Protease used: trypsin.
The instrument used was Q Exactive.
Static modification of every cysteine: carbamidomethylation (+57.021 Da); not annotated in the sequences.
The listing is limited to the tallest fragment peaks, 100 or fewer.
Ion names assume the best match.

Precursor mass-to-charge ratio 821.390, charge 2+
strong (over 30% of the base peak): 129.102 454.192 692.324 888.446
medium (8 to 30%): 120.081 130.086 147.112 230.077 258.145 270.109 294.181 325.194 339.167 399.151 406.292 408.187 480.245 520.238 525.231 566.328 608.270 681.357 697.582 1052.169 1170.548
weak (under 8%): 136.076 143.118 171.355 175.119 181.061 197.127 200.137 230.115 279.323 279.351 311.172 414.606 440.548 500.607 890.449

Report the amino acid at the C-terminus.
Lysine, i.e. K.

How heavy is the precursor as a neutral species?
1640.765 Da. Working: subtract the proton mass 1.00728 from the m/z, then multiply by 2.

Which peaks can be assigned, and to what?
  120.081 imm. F
  129.102 y(1)-H2O
  130.086 y(1)-NH3
  147.112 y(1)
  197.127 a(2)
  230.077 internal-ND
  230.115 internal-TQ
  270.109 internal-PDG
  294.181 y(2)
  311.172 a(3)
  339.167 b(3)
  399.151 internal-PDGE
  454.192 b(4)
  480.245 y(4)
  525.231 b(5)
  608.270 b(6)-H2O
  692.324 y(6)
  888.446 y(8)

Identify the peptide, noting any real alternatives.
(-17.03)-QINDATQPVPDGEFK
Posterior probability: 0.99

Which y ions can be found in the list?
y1, y2, y4, y6 and y8.

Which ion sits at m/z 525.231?
The ion at m/z 525.231 is b(5), corresponding to the first 5 residues (QINDA), charge 1+.

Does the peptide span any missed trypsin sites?
Zero.